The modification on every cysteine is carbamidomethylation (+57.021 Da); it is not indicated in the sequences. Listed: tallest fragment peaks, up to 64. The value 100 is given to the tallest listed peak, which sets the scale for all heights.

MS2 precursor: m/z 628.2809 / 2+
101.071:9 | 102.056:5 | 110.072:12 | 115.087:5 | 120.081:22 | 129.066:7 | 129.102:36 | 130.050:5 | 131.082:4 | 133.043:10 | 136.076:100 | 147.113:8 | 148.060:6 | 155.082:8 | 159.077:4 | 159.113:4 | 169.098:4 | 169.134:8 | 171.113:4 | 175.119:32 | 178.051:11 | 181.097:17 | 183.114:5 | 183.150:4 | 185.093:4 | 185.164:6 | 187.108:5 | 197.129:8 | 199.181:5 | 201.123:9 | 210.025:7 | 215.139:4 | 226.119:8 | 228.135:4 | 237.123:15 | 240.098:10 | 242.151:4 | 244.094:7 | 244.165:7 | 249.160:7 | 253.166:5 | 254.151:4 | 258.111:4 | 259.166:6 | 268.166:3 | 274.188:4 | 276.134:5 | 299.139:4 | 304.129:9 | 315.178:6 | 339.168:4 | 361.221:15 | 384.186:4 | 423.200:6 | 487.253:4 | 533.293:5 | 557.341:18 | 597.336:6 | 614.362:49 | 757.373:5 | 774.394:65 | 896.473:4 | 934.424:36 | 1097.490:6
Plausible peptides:
#1 GTYCCGPVSVR, probability 0.99
PTMs: only the fixed ones
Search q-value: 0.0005
Source protein: Protein-glutamine gamma-glutamyltransferase 2 (Tgm2, P21981)
Taxon: Mus musculus
Peptide ends: one end was not made by the enzyme
Order taken from the database: G1-T2, P7-V8
Fragment matches: 131.082 = a2 | 133.043 = imm(C(cam)) | 136.076 = imm(Y) | 155.082 = int(GP) | 159.077 = b2 | 159.113 = int(VS-28) | 169.098 = int(VS-18) | 169.134 = int(PV-28) | 175.119 = y1 | 187.108 = int(VS) | 197.129 = int(PV) | 254.151 = int(GPV) | 274.188 = y2 | 304.129 = b3-18 | 361.221 = y3 | 557.341 = y5 | 597.336 = y6-17 | 614.362 = y6 | 757.373 = y7-17 | 774.394 = y7 | 934.424 = y8 | 1097.490 = y9

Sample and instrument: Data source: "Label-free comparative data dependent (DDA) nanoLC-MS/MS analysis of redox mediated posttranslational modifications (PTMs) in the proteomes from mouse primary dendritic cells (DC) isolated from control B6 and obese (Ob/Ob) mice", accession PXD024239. Source organism: Mus musculus. Proteins were digested with trypsin. Which instrument? Q Exactive HF.